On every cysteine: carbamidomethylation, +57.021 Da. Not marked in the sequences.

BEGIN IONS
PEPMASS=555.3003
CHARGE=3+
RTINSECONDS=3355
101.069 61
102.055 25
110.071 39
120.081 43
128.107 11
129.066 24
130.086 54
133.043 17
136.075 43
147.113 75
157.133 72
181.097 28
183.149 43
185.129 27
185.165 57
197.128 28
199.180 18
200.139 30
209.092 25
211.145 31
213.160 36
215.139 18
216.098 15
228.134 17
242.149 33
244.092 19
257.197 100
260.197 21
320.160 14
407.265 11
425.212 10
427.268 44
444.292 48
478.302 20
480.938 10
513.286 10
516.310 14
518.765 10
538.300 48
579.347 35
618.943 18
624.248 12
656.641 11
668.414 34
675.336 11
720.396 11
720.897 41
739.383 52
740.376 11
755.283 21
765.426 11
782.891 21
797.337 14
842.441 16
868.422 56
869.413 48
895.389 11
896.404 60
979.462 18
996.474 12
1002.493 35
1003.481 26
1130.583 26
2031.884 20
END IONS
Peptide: KANIQLQECTAFIK - 0.99
Mods: only the fixed ones | Elemental formula: C73H122N20O22S | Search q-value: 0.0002 | From protein: Dynein-1, subspecies f (Dhc98D, Q9VAV5) | Residues: 1088-1101 | Organism: Drosophila melanogaster | Neutral mass: 1662.879 Da
Marked peaks: 147.113 y1; 101.069 Imm-Q; 868.422 y7; 130.086 y1-NH3; 739.383 y6; 538.300 b5-NH3; 427.268 b4; 120.081 Imm-F; 579.347 y5; 668.414 b6; 200.139 b2; 102.055 Imm-E; 260.197 y2; 478.302 y4; 979.462 y8-NH3; 133.043 Imm-C(cam); 320.160 internal TAF; 996.474 y8; 407.265 y3

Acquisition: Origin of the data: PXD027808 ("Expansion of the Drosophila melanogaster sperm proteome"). Biological source: Drosophila melanogaster. Sample details: strain: w1118; material: sperm from seminal vesicles; time: 7 days old; medium: cornmeal medium. Digested with trypsin. MS used: Q Exactive.